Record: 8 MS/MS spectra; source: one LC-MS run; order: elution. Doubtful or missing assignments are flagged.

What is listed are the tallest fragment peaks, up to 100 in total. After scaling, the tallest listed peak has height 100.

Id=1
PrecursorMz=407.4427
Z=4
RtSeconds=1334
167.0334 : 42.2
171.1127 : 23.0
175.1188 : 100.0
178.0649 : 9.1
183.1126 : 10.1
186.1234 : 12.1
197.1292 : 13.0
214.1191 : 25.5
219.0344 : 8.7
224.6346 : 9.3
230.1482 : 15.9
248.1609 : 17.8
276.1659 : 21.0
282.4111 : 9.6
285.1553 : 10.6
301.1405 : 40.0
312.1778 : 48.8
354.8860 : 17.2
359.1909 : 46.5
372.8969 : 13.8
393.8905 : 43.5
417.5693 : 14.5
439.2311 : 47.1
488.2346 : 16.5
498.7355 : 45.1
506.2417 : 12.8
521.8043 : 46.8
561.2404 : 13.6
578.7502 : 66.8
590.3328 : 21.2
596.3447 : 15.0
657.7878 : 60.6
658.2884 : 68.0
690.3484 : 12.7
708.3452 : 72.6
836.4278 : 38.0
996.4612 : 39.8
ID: AAGLSAC(cam)C(cam)KED(-h2o)AVHR
Conf.: favoured
Competing matches: AAGLSAC(cam)C(cam)KE(-h2o)DAVHR - outside chance
Measured neutral mass: 1625.742 Da
Peak annotations (first sequence): y1+ 175.1188, y6+ 708.3452, b13++ 658.2884, y9++ 578.7502, y11++ 657.7878, y2+ 312.1778, y8++ 498.7355, y8+ 996.4612, y7+ 836.4278, internal GL 171.1127

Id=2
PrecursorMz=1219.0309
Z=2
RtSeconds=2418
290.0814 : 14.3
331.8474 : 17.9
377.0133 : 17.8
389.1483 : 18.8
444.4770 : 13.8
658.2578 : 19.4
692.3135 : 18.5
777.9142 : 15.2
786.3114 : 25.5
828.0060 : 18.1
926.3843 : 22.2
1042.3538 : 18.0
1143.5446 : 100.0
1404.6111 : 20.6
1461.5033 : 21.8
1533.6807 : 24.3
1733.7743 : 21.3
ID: AGADC(cam)EVTVETC(cam)PPEKDGC(cam)AAAK via the M+1 peak
Conf.: uncertain
Competing matches: -
Measured neutral mass: 2436.047 Da (M+1 peak)
Peak annotations: y11+ 1143.5446, b8-H2O+ 786.3114, y14+ 1533.6807, y16+ 1733.7743, y13+ 1404.6111, internal C(cam)EV 389.1483, y7+ 692.3135, internal C(cam)E 290.0814

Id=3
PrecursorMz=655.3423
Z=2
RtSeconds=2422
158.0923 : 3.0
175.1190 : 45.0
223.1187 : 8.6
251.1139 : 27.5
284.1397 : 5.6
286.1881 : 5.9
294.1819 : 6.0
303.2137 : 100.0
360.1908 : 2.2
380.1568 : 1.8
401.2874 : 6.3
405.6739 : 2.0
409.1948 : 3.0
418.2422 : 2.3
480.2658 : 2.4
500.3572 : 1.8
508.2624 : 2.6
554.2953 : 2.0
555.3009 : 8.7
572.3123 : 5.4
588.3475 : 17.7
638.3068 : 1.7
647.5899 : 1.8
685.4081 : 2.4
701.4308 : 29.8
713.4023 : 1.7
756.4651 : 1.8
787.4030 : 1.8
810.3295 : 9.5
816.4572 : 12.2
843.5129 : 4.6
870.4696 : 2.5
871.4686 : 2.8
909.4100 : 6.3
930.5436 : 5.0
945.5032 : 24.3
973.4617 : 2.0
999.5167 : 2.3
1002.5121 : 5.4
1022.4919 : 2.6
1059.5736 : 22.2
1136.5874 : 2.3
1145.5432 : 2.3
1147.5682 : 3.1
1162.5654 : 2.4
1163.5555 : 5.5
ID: HP(ox)ESSQQVILR
Conf.: uncertain
Competing matches: H(ox)PESSQQVILR - outside chance
Measured neutral mass: 1308.670 Da
Peak annotations (first sequence): y1+ 175.1190, b2+ 251.1139, y9+ 1059.5736, b7+ 810.3295, a2+ 223.1187, b8+ 909.4100, y3+ 401.2874, y8+ 930.5436, y7+ 843.5129, y1-NH3+ 158.0923, b9+ 1022.4919, b7++ 405.6739, y6+ 756.4651, y4+ 500.3572, b3+ 380.1568

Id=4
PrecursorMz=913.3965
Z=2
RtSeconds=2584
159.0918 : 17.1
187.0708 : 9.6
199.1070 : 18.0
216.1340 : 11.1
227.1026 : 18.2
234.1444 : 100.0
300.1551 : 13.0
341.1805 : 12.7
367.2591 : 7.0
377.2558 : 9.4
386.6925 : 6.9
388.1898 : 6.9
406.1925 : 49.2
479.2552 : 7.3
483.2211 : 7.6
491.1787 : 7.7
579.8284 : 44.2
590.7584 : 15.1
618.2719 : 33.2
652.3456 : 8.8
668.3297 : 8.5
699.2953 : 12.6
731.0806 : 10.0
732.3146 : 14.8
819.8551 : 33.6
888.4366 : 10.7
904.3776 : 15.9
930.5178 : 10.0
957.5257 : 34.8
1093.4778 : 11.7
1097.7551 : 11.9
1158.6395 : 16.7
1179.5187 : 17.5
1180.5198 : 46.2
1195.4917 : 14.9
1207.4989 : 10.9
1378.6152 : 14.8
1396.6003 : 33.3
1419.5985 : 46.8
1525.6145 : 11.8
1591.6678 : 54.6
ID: ADLESNFC(cam)RNPDGDSK via the M+1 peak
Conf.: probable
Competing matches: -
Modified residues: carbamidomethylation on C8
Molecular formula: C73H113N23O30S
Intensity explained: 62%
Bonds covered: 7 of 15
Measured neutral mass: 1824.778 Da (M+1 peak)
Peak annotations: y2+ 234.1444, b14+ 1591.6678, y4+ 406.1925, b12+ 1419.5985, a10+ iso1 1180.5198, y14++ 819.8551, y12+ 1396.6003, y6+ 618.2719, a10+ 1179.5187, parent-NH3++ 904.3776, y7+ 732.3146, b3+ 300.1551, y13+ 1525.6145, b9+ 1093.4778, y2-H2O+ 216.1340, b10+ 1207.4989, b2+ 187.0708, y4-H2O+ 388.1898

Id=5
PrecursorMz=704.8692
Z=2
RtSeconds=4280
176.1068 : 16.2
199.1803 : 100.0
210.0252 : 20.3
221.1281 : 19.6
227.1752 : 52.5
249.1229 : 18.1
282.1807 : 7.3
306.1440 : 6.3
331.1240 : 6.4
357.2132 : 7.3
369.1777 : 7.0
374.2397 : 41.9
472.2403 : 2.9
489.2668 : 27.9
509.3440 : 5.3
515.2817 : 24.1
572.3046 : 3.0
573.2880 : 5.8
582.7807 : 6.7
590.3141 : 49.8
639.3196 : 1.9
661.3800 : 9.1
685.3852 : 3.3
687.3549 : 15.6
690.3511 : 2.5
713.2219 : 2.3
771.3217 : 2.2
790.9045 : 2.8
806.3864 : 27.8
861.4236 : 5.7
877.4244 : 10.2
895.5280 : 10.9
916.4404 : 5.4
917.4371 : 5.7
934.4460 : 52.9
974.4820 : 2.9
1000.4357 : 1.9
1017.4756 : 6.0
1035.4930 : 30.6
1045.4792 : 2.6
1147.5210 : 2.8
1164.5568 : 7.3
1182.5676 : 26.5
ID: LIFTGATDTN(deam)NLK
Conf.: probable
Competing matches: LIFTGATDTNN(deam)LK - outside chance
Modified residues: deamidation on N10
Molecular formula: C62H101N15O22
Error: -0.5 ppm
Intensity explained: 77%
Bonds covered: 8 of 12
Measured neutral mass: 1407.724 Da
Peak annotations (first sequence): a2+ 199.1803, y9+ 934.4460, b2+ 227.1752, y5+ 590.3141, b3+ 374.2397, b10+ 1035.4930, y4+ 489.2668, y7+ 806.3864, y11+ 1182.5676, internal FT-CO 221.1281, internal FT 249.1229, y8+ 877.4244, y3-NH3+ 357.2132, y11-H2O+ 1164.5568, y11-H2O++ 582.7807, internal TN(deam)N 331.1240, internal FTG 306.1440, y5-NH3+ 573.2880, y9-H2O+ iso1 917.4371, y9-H2O+ 916.4404, y5-H2O+ 572.3046, y4-NH3+ 472.2403, y12-H2O++ 639.3196

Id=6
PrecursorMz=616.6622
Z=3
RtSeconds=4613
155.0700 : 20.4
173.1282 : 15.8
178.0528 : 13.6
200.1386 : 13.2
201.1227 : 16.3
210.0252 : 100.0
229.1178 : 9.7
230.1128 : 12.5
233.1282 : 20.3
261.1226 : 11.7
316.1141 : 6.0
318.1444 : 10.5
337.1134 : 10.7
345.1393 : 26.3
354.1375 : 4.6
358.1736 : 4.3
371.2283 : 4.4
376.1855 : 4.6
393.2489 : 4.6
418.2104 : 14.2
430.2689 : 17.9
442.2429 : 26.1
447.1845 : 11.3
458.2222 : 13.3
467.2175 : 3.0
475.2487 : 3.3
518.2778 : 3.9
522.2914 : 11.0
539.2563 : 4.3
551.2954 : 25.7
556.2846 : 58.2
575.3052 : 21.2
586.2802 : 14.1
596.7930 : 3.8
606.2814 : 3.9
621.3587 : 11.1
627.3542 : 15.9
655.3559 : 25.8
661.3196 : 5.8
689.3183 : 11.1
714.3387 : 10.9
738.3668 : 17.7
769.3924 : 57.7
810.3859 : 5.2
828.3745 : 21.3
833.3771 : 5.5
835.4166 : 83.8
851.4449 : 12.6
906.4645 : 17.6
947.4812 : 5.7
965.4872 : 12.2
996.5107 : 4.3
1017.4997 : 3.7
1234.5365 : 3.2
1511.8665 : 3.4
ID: RGLDNVNINTEVEFVK via the M+1 peak
Conf.: secure
Competing matches: -
Modified residues: none
Molecular formula: C80H131N23O27
Intensity explained: 34%
Bonds covered: 9 of 15
Measured neutral mass: 1846.965 Da (M+1 peak)
Peak annotations: b5+ 556.2846, b7+ 769.3924, internal NTE 345.1393, b4+ 442.2429, b6+ 655.3559, a6+ 627.3542, internal INTE 458.2222, y7+ 851.4449, y8+ 965.4872, y5+ 621.3587, y4+ 522.2914, y8-H2O+ 947.4812, internal VEF 376.1855, y3+ 393.2489, b5-NH3+ 539.2563, b9+ 996.5107, internal VEF-H2O 358.1736

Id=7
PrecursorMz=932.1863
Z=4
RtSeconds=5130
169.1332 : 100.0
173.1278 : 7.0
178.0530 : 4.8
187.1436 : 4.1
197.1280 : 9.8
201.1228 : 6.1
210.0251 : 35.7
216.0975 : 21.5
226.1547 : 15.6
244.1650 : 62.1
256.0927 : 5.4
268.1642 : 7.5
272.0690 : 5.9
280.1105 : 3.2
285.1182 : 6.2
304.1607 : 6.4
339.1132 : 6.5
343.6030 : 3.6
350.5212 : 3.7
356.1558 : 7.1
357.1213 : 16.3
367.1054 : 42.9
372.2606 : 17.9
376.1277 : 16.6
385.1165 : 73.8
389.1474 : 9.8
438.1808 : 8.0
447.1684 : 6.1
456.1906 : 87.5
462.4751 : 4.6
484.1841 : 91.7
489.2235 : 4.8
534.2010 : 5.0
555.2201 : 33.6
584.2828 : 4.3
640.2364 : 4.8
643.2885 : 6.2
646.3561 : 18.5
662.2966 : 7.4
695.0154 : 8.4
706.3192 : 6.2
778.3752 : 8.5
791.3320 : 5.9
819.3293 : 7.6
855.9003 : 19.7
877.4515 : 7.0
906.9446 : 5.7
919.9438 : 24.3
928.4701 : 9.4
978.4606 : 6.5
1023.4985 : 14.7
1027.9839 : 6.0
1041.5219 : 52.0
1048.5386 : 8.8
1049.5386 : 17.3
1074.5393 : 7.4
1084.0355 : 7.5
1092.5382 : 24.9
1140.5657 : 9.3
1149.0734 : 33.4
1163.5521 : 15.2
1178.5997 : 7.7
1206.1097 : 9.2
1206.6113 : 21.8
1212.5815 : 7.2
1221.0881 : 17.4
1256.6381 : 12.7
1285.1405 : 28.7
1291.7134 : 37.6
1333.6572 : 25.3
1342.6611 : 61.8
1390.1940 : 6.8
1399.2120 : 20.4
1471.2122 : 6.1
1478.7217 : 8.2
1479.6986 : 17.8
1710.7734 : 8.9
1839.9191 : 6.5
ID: C(pyrocam)GSPVASQC(cam)IDGTLNTPEC(cam)FKEPGKMEYTLKPK
Conf.: outside chance
Competing matches: -
Measured neutral mass: 3724.716 Da
Peak annotations: b5+ 484.1841, a5+ 456.1906, b4+ 385.1165, y2+ 244.1650, y17++ 1041.5219, b4-H2O+ 367.1054, y11+ 1291.7134, b6+ 555.2201, y19++ 1149.0734, y23-NH3++ 1333.6572, y11++ 646.3561, y3+ 372.2606, internal SQC(cam) 376.1277, a4+ 357.1213, y2-H2O+ 226.1547, internal C(cam)ID 389.1474, y15++ 928.4701, y19-NH3++ 1140.5657, y25++ 1478.7217, internal PVA 268.1642, internal PEC(cam)FK 662.2966, y24-NH3++ 1390.1940, internal PGKMEY 706.3192, internal PVASQC(cam) 643.2885, internal PEC(cam)FKE 791.3320, internal PEC(cam)F 534.2010

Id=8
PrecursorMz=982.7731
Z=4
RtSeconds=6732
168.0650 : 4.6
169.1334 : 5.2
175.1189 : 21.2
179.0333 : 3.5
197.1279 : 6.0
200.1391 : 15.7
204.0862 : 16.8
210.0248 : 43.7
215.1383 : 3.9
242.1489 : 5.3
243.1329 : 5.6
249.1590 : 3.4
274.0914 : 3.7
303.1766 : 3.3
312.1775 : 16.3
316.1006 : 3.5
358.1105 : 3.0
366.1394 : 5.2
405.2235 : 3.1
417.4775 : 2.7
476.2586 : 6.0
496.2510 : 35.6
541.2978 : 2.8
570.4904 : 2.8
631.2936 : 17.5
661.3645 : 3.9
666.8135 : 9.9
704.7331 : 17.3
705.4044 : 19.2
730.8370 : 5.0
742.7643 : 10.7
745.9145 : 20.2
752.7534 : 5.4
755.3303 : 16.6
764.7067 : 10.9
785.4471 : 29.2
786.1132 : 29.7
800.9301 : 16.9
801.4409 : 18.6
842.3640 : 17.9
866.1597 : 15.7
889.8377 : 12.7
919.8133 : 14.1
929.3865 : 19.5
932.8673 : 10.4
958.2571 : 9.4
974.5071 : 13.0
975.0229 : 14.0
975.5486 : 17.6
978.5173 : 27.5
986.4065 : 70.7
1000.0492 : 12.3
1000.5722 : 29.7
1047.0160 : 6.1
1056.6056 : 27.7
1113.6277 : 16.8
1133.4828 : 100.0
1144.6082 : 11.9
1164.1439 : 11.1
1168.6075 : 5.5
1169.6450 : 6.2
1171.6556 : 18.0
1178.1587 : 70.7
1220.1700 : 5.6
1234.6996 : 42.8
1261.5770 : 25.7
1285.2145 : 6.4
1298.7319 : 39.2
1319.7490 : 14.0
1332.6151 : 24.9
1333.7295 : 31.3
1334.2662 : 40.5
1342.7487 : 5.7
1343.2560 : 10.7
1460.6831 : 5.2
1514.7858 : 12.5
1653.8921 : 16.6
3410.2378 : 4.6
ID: VPAHAVITRPETRGDVVSILLELQAKFGSSGSDSSFR via the M+1 peak
Conf.: secure
Competing matches: -
Modified residues: none
Molecular formula: C172H280N50O55
Intensity explained: 43%
Bonds covered: 18 of 36
Measured neutral mass: 3927.063 Da (M+1 peak)
Peak annotations: y11+ 1133.4828, y10+ 986.4065, y4+ 496.2510, b22+++ 785.4471, b20++ 1056.6056, y12+ 1261.5770, y13+ 1332.6151, y1+ 175.1189, y9+ 929.3865, b11+ 1171.6556, y8+ 842.3640, y12++ 631.2936, b20+++ 704.7331, b15++ 800.9301, y7+ 755.3303, internal AK 200.1391, b19++ 1000.0492, b33+++ 1144.6082, y13++ 666.8135, b5+ 476.2586, b2+ 197.1279, internal LE 243.1329, internal LQ 242.1489, a2+ 169.1334, y14+ 1460.6831, y14++ 730.8370, internal IT 215.1383, b4+ 405.2235

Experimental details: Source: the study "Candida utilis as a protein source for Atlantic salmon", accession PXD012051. The sample analysed here came from Salmo salar. enzyme=trypsin. Instrument of acquisition: Q Exactive.